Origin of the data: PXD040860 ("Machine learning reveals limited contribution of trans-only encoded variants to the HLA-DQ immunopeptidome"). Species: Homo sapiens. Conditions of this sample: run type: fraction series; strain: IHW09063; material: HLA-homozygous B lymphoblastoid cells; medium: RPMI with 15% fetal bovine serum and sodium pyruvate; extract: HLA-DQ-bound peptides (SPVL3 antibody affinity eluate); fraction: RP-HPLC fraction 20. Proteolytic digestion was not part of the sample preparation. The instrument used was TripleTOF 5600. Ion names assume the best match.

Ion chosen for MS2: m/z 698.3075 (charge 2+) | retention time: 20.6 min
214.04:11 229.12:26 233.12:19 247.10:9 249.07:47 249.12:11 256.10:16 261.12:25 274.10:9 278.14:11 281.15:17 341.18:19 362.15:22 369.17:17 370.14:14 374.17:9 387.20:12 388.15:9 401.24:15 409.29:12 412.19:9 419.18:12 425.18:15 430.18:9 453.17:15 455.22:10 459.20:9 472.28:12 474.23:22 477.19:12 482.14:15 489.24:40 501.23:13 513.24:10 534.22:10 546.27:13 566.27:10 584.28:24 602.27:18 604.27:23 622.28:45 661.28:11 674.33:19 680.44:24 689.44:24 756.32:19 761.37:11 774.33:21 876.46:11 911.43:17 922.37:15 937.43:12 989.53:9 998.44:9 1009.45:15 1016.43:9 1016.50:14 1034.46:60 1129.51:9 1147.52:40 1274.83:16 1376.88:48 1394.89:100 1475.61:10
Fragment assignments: y2 (249.07); b3 (274.10); y3 (362.15); b4-H2O (369.17); b4 (387.20); b5 (474.23); DPYL internal (489.24); b6-H2O (513.24); b7-H2O (584.28); b7 (602.27); y5-H2O (604.27); y5 (622.28); b9-H2O (756.32); b9 (774.33); y9 (922.37); y10 (1009.45); b11-H2O (1016.43); b11 (1034.46); b12-H2O (1129.51); b12 (1147.52)
Likeliest peptide: GTDLSGAGDPYLDD, 99%
Modifications: none
Molecular formula: C58H86N14O26
Calculated monoisotopic mass: 1394.5838 Da
Explained intensity: 40%
Protein match: Polyadenylate-binding protein-interacting protein 1 (PAIP1, Q9H074)
Protein positions: 440-453